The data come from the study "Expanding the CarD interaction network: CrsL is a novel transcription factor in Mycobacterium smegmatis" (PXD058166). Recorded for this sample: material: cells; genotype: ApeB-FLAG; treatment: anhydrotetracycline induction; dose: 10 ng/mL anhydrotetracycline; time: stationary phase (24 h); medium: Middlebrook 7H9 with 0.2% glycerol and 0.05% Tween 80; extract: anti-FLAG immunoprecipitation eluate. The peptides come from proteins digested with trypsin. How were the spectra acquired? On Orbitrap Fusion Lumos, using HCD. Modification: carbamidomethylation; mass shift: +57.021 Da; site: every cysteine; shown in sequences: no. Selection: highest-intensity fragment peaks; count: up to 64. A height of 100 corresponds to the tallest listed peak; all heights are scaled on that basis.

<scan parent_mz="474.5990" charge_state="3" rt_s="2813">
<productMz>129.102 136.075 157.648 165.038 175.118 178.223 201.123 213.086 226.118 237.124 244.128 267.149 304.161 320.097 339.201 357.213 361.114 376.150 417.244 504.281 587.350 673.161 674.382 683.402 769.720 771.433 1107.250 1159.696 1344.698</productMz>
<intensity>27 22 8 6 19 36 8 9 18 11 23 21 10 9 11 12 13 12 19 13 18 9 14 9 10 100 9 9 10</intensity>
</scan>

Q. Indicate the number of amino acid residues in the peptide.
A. 12 residues in total.

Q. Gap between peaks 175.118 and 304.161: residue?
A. Subtraction gives 129.043, which matches the residue mass of glutamate (E) (129.043).

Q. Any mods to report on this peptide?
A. Negative.

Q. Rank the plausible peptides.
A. FFDKIPSGLLER
Estimated confidence: 99%

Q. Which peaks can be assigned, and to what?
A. 175.118 = y1, 244.128 = internal DK, 267.149 = a2, 304.161 = y2, 357.213 = internal DKI, 417.244 = y3, 504.281 = internal FDKI, 587.350 = y5, 674.382 = y6, 771.433 = y7

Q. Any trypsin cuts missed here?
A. Yes; the enzyme missed 1, after K4.

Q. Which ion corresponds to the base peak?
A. The ion y7 gives the peak at m/z 771.433; it corresponds to the last 7 residues (PSGLLER), charge 1+.

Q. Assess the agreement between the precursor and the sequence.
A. m/z calculated: 474.5978. Resulting error: +2.6 ppm.

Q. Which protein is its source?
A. Saccharopine dehydrogenase (MSMEG_4632, A0R157), residues 305 to 316.